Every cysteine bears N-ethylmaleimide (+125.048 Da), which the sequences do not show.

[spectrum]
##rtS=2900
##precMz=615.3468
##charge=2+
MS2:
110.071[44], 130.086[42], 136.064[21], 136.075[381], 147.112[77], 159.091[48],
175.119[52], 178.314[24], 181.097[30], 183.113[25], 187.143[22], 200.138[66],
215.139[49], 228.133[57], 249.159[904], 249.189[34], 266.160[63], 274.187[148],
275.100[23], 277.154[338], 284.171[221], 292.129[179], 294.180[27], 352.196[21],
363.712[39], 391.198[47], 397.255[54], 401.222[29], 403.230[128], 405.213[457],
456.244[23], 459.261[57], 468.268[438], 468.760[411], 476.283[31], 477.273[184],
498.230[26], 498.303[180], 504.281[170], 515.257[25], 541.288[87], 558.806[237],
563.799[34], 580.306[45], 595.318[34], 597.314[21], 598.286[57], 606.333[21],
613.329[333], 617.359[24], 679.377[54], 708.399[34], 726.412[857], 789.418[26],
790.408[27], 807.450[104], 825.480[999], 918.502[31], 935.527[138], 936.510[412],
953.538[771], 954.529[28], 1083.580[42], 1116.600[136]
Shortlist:
- LYQVIDTLHK 99%
Modifications: none
Molecular formula: C57H92N14O16
Monoisotopic mass: 1228.6816 Da
Precursor mass error: -2.1 ppm
Explained intensity: 87%
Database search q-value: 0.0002
Precursor neutral mass: 1228.679 Da
Residues the ladder does not order: none
Marked peaks: Imm-H = 110.071, y1-NH3 = 130.086, Imm-Y = 136.075, y1 = 147.112, TL-CO internal = 187.143, QV-CO internal = 200.138, TL internal = 215.139, QV internal = 228.133, a2 = 249.159, y2-H2O = 266.160, b2 = 277.154, y2 = 284.171, YQ internal = 292.129, TLH internal = 352.196, y6^2 = 363.712, YQV internal = 391.198, y3 = 397.255, b3 = 405.213, QVID internal = 456.244, y8-H2O^2 = 468.268, y8-NH3^2 = 468.760, a4 = 476.283, y8^2 = 477.273, y4 = 498.303, b4 = 504.281, y9^2 = 558.806, y5-H2O = 595.318, y5 = 613.329, b5 = 617.359, y6-H2O = 708.399, y6 = 726.412, y7 = 825.480, y8-H2O = 935.527, y8-NH3 = 936.510, y8 = 953.538, b9 = 1083.580, y9 = 1116.600

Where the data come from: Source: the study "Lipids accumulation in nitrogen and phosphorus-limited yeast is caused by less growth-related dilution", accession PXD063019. Organisms in this study: Yarrowia lipolytica and Rhodotorula toruloides. The sample: strain: IFO0880; material: cells; method: label-free data-dependent acquisition, Orbitrap Fusion Lumos. The protein sample was treated with trypsin for digestion. Spectra were acquired by HCD fragmentation.